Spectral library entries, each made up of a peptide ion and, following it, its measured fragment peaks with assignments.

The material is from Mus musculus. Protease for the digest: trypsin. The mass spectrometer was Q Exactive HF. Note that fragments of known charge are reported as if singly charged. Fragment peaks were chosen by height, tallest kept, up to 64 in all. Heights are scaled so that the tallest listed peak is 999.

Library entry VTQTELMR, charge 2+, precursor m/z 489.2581
141.1024: 46
144.0659: 44
147.1132: 229
157.1339: 384
171.0768: 39
173.1288: 542 a2
175.1194: 219 y1
181.0611: 91
183.1132: 38 b2-H2O
185.1289: 309
186.0880: 38
187.1444: 135
189.0875: 116
199.1809: 527
201.1237: 291 b2
215.1393: 97
217.0826: 76
227.1759: 160
230.1142: 37
244.1659: 172
256.1665: 133
262.0855: 79
272.1736: 57
306.1602: 74 y2
362.1973: 53
376.1949: 37
379.2021: 122
400.6848: 34
419.2456: 127 y3
446.2732: 75
472.2579: 42
483.6009: 87
502.2617: 96
517.3066: 46
548.2874: 81 y4
549.2587: 62
565.2677: 44
573.3006: 78
592.3462: 196
603.3220: 186
618.3242: 45
626.2999: 69
630.3474: 59
649.3352: 479 y5
679.3078: 178
705.3535: 128
713.4317: 61
716.4064: 258
723.3869: 140
729.4204: 67
750.3460: 999
759.3817: 271 y6-H2O
760.3710: 149 y6-NH3
767.4056: 164
776.3927: 198
777.3928: 599 y6
794.4240: 348
841.4911: 38
860.4309: 74 y7-H2O
863.4333: 232
864.4587: 132
878.4434: 225 y7
960.4516: 96
977.5471: 426
Chance of being right: 99%

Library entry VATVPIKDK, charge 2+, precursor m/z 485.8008
143.1180: 141 a2
147.1127: 45 y1
155.1179: 10
171.1129: 177 b2
173.0919: 16 internal AT
173.1285: 103 internal TV-CO
175.1190: 61
183.1129: 14 internal TV-H2O
183.1493: 53 internal PI-CO
201.1234: 52 internal TV
211.1439: 17 internal PI
226.1550: 17
227.1392: 10
234.1445: 21
244.1292: 10 y2-H2O
244.1659: 11 a3
254.1498: 216 b3-H2O
262.1396: 41 y2
267.1130: 30
272.1605: 140 b3
274.1871: 48
296.1505: 12
324.1296: 11
325.2240: 85
339.2391: 75 internal PIK
343.2337: 14
353.2184: 63 b4-H2O
372.2232: 36 y3-H2O
384.2254: 13
390.2349: 96 y3
393.2294: 50
400.7485: 14 y7^2
402.2451: 28
445.7484: 12
454.2665: 65 internal PIKD
472.2756: 24
477.2589: 16
503.3165: 16 y4
582.3628: 33 y5-H2O
596.3486: 13
600.3716: 999 y5
646.3143: 16
647.3182: 19
648.3903: 26
697.3888: 25
699.4408: 130 y6
800.4880: 280 y7
832.3946: 25
833.3959: 36
853.5143: 64 y8-H2O
869.4359: 28
871.5250: 224 y8
952.5809: 54
969.4509: 16
Chance of being right: 99%